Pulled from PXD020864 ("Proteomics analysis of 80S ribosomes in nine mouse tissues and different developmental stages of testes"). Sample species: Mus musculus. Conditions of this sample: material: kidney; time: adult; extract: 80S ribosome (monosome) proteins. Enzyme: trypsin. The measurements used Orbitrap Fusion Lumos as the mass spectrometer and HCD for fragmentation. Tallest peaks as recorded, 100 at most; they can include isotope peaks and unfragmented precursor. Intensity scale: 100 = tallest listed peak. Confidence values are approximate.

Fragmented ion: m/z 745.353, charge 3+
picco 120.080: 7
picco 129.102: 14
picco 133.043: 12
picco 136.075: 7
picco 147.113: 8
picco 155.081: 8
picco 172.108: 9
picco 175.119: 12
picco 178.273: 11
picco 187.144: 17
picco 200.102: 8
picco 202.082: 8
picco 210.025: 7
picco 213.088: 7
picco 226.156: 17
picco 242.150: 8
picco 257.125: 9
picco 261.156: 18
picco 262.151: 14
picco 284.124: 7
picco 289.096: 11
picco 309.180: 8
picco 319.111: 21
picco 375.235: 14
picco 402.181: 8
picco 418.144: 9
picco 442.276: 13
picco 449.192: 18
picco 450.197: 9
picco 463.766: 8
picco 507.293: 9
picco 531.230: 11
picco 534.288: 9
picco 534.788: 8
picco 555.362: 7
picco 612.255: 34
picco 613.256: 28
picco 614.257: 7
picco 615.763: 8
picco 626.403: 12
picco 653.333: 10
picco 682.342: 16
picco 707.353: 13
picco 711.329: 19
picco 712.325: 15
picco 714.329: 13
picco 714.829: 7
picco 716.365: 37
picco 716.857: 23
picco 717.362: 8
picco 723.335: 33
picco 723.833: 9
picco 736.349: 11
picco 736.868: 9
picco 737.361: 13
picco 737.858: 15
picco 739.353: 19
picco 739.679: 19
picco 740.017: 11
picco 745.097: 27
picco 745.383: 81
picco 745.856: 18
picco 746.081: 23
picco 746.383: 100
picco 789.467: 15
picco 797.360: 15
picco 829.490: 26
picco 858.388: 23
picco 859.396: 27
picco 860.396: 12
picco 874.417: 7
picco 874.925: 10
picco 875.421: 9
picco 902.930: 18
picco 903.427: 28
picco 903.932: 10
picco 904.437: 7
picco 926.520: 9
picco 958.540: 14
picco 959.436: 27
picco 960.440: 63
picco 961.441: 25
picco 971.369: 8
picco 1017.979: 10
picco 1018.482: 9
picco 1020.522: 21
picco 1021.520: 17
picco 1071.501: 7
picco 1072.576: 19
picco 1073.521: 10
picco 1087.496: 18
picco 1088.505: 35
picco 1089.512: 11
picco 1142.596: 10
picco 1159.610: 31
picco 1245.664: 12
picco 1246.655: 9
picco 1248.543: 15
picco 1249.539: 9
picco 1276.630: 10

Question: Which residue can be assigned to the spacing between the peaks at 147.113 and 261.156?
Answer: A residue mass of 114.043, that of asparagine (N), matches the observed gap of 114.043.

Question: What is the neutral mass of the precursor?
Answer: That works out to 2233.037 Da: (m/z − 1.00728) × 3.

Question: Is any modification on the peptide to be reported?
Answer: Yes. What should be reported: carbamidomethylation on C7.

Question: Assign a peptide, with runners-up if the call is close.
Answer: {"QATEGPC[Carbamidomethyl]NMPKPGMLDFVNK": 0.99}

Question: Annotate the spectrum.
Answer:
immonium F	120.080
y_1-H2O	129.102
immonium C(cam)	133.043
y_1	147.113
a_2	172.108
b_2	200.102
y_2	261.156
b_3-NH3	284.124
y_4	507.293
y_13-H2O(2+)	736.868
y_13-NH3(2+)	737.361
y_13-NH3(2+) M+1	737.858
parent-H2O(3+)	739.353
y_15(2+)	874.417
y_15(2+) M+1	874.925
y_15(2+) M+2	875.421
y_16(2+)	902.930
y_16(2+) M+1	903.427
y_16(2+) M+2	903.932
y_16(2+) M+3	904.437
b_9-H2O	971.369
y_18(2+)	1017.979
y_18(2+) M+1	1018.482
y_9	1020.522
y_9 M+1	1021.520
y_11	1245.664

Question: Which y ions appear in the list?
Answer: y1, y2, y4, y9, y11, y15, y16 and y18.

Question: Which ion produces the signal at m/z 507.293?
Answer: m/z 507.293 is assigned as y_4, that is, the last 4 residues (FVNK), charge 1+.